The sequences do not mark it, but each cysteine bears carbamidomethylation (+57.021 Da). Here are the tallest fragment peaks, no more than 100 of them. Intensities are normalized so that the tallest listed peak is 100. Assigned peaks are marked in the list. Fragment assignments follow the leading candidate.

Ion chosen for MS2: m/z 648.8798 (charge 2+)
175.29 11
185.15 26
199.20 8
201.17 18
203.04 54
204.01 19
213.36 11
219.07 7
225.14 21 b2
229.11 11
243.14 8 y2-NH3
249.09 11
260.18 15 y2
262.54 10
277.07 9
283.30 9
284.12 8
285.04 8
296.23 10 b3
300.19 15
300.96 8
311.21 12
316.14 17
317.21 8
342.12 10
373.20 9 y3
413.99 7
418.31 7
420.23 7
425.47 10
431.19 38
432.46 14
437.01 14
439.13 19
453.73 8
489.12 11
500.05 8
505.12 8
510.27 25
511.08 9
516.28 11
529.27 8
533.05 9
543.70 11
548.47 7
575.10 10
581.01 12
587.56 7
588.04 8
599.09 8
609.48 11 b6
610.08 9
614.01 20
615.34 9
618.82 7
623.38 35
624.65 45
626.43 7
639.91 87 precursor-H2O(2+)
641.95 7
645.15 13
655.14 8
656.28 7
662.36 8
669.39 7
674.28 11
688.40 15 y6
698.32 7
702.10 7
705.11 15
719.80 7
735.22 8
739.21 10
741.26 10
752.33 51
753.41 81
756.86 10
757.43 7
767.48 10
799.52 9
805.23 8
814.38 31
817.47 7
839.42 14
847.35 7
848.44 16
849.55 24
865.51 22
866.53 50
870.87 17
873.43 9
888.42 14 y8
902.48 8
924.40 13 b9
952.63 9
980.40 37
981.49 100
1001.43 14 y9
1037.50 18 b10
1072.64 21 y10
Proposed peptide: HSALSLISDILK, probability 90%
Modified residues: none
Molecular formula: C58H101N15O18
Calculated monoisotopic mass: 1295.7449 Da
Error: +0.1 ppm
Intensity explained: 16%
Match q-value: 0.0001
Source protein: Nucleolar pre-ribosomal-associated protein 1 (Urb1, Q571H0)
Protein positions: 453-464
Species: Mus musculus

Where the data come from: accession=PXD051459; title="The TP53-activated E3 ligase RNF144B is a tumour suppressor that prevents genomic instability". Species sampled: Mus musculus. Peptides were generated by digestion with trypsin. Fragmentation by HCD; spectra measured on Orbitrap Eclipse. The fragment scans are low resolution (about ±0.5 m/z).